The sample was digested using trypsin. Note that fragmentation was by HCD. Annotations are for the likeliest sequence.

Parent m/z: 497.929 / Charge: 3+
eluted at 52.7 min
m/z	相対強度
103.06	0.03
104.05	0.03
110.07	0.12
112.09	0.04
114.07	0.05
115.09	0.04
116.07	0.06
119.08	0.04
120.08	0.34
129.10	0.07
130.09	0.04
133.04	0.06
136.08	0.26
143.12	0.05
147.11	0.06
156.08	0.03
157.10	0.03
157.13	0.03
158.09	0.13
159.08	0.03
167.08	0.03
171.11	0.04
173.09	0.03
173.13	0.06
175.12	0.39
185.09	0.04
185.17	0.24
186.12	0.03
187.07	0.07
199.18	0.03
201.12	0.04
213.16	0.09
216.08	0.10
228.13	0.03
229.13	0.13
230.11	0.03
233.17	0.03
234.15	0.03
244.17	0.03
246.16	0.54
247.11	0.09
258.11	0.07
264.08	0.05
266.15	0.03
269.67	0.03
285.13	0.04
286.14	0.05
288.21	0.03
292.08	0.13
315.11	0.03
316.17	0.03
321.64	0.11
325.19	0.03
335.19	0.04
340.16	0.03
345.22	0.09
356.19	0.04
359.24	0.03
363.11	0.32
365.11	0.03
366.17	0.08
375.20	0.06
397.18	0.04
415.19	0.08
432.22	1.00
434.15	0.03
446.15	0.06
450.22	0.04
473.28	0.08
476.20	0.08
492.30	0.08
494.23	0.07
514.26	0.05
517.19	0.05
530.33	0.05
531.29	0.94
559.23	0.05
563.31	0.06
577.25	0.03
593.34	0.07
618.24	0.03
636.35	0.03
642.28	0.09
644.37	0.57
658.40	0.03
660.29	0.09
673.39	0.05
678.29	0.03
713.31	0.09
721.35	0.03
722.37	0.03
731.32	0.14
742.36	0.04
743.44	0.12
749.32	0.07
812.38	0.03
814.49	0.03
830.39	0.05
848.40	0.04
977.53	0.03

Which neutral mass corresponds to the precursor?
It comes to 1490.765 Da, via (m/z − 1.00728) × 3.

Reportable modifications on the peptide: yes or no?
Yes, namely carbamidomethylation on C1.

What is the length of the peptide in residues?
14 residues in total.

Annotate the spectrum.
175.12 -> y1 | 246.16 -> y2 | 375.20 -> y3 | 432.22 -> y4 | 531.29 -> y5 | 266.15 -> y5²⁺ | 644.37 -> y6 | 743.44 -> y7 | 814.49 -> y8 | 292.08 -> b2 | 363.11 -> b3 | 476.20 -> b4 | 577.25 -> b5 | 678.29 -> b6 | 749.32 -> b7 | 848.40 -> b8 | 158.09 -> y1-NH3 | 229.13 -> y2-NH3 | 415.19 -> y4-NH3 | 514.26 -> y5-NH3 | 559.23 -> b5-H2O | 660.29 -> b6-H2O | 731.32 -> b7-H2O | 830.39 -> b8-H2O | 133.04 -> a1 | 264.08 -> a2 | 129.10 -> internal-VG-CO | 143.12 -> internal-AV-CO | 157.10 -> internal-VG | 159.08 -> internal-GE-CO | 171.11 -> internal-AV | 173.09 -> internal-TA | 185.17 -> internal-VL-CO | 187.07 -> internal-GE | 213.16 -> internal-VL | 258.11 -> internal-GEA | 286.14 -> internal-VGE | 316.17 -> internal-MAL | 104.05 -> Imm-M | 112.09 -> Imm-R-NH3

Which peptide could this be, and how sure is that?
C(+57.02)MALTTAVLVGEAR
ID confidence: 0.99

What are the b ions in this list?
b2, b3, b4, b5, b6, b7 and b8.

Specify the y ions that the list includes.
y1, y2, y3, y4, y5, y6, y7 and y8.